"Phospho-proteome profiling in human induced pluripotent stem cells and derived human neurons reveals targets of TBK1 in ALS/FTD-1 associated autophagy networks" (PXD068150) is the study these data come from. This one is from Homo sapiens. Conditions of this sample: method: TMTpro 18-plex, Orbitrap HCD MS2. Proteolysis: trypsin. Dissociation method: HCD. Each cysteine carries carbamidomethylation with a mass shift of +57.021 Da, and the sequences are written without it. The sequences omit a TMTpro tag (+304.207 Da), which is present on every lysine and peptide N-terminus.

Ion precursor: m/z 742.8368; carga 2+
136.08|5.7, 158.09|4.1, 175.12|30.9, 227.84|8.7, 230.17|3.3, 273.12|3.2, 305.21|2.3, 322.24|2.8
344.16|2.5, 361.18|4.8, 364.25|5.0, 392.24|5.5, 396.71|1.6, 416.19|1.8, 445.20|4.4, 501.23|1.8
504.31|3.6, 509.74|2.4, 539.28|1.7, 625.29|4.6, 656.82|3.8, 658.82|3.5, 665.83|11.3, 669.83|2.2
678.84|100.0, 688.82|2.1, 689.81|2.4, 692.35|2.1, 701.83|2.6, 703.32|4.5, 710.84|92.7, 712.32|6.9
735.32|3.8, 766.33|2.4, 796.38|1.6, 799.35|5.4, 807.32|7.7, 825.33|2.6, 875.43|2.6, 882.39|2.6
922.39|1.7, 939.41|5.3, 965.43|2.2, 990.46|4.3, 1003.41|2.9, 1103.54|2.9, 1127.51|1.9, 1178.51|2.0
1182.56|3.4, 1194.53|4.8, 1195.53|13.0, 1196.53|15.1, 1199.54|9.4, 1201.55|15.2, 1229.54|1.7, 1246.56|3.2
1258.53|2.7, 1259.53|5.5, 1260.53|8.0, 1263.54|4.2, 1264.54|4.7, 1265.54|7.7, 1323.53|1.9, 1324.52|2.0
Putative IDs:
1. SM[Oxidation]M[Oxidation]SSYTADR: 99%
Modified residues: oxidation on M2 and oxidation on M3
Monoisotopic mass: 1483.6608 Da
Mass error: -1.2 ppm
Cleavages seen: 8 of 9
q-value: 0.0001
Source protein: Protein SON (SON, P18583)
Location: 1113-1122
Taxon: Homo sapiens
Residues whose order the peaks leave open: Y6-T7
Peaks accounted for:
- 136.08: immonium Y
- 158.09: y1-NH3
- 175.12: y1
- 273.12: y2-NH3
- 305.21: whole tag
- 344.16: y3-NH3
- 361.18: y3
- 364.25: a1
- 392.24: b1
- 445.20: y4-NH3
- 539.28: b2
- 625.29: y5
- 710.84: parent-CH4SO++
- 712.32: y6
- 796.38: b5-CH4SO
- 799.35: y7
- 882.39: y8-CH4SO
- 1195.53: b8
- 1196.53: b8 isotope
- 1246.56: b9-CH4SO